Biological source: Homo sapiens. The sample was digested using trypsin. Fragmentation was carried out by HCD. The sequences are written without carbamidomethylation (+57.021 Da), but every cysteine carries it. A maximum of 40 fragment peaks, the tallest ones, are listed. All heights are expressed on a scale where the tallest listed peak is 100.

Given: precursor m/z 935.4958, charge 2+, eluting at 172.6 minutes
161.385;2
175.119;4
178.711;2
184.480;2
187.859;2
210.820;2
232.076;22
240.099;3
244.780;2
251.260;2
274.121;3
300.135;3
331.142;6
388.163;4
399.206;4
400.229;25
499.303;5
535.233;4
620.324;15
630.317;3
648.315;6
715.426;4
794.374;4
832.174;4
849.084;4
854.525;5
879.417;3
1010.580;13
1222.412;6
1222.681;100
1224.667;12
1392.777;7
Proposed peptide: (carb)-GMVFGIPDGVLELVPQR (prob. 0.99)
Matched intensity: 76%; Cleavages seen: 10 of 16; Protein: Basement membrane-specific heparan sulfate proteoglycan core protein (HSPG2, P98160); Position in protein: 486-502; Organism: Homo sapiens; Observed mass: 1868.977 Da
Fragment ions: 1222.681 (y(11)), 400.229 (y(3)), 232.076 (b(2)), 620.324 (a(6)), 1010.580 (y(9)), 1392.777 (y(13)), 331.142 (b(3)), 648.315 (b(6)), 854.525 (y(7)), 499.303 (y(4)), 175.119 (y(1)), 535.233 (b(5)), 630.317 (b(6)-H2O)